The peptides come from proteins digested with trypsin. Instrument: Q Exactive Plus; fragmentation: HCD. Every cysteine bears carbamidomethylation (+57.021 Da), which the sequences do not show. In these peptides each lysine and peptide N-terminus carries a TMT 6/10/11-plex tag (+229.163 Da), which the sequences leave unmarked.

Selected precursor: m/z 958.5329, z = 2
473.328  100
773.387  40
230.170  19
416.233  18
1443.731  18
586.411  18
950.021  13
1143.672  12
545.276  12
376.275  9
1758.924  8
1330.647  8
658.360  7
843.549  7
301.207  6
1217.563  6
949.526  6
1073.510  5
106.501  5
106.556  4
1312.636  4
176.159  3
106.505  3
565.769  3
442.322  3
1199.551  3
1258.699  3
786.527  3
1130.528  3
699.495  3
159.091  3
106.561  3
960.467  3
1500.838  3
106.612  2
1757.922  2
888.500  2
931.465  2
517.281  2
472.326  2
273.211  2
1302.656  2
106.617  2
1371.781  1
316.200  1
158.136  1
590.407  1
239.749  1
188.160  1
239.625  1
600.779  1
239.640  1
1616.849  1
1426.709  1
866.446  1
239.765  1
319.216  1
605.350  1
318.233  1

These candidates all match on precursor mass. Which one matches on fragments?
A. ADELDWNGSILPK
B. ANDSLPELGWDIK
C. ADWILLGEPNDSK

A, ADELDWNGSILPK.

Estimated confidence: 0.99
Assigned peaks:
Imm-W 159.091
cleaved tag 230.170
a_1 273.211
b_1 301.207
y_1 376.275
b_2 416.233
y_2 473.328
a_3 517.281
b_3 545.276
y_3 586.411
b_4 658.360
y_4 699.495
b_5 773.387
y_5 786.527
y_6 843.549
p-H2O(2+) 949.526
p-NH3(2+) 950.021
b_7 1073.510
b_8 1130.528
y_8 1143.672
b_9-H2O 1199.551
b_9 1217.563
y_9 1258.699
a_10 1302.656
b_10-H2O 1312.636
b_10 1330.647
y_10 1371.781
b_11-NH3 1426.709
b_11 1443.731